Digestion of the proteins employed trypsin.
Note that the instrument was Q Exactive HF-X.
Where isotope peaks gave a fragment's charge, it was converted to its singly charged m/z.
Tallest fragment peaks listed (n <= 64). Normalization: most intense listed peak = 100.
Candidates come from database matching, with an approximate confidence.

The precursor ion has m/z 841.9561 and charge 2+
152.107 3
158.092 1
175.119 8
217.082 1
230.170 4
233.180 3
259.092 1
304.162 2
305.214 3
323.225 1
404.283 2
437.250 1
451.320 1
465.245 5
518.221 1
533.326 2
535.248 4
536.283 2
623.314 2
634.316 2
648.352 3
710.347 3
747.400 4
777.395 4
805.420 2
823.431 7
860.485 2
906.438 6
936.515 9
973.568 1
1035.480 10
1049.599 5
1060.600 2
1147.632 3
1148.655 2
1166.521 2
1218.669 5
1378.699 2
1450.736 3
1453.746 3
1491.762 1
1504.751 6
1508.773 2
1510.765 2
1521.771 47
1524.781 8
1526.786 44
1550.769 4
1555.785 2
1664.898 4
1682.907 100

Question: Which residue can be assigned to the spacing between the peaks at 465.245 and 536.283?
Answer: For a gap of 71.038, the match is alanine (A), with residue mass 71.037.

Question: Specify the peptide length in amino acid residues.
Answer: A total of 13 residues.

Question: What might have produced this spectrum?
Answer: (tmtpro)-C(cam)ASSLILVGSSER
Conf.: almost certain

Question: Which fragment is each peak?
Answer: {"y1-NH3": 158.092, "y1": 175.119, "y2": 304.162, "tag ion": 305.214, "a1": 437.250, "b1": 465.245, "y5-NH3": 518.221, "y5": 535.248, "b2": 536.283, "b3": 623.314, "y6": 634.316, "b4": 710.347, "y7": 747.400, "b5-H2O": 805.420, "b5": 823.431, "y8": 860.485, "b6": 936.515, "y9": 973.568, "b7": 1049.599, "y10": 1060.600, "y11": 1147.632, "y12": 1218.669, "precursor": 1682.907}

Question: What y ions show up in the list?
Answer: y1, y2, y5, y6, y7, y8, y9, y10, y11 and y12.

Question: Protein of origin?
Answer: Complement factor B-like (LOC103058996, A0A9F2RFM0), residues 107 to 119.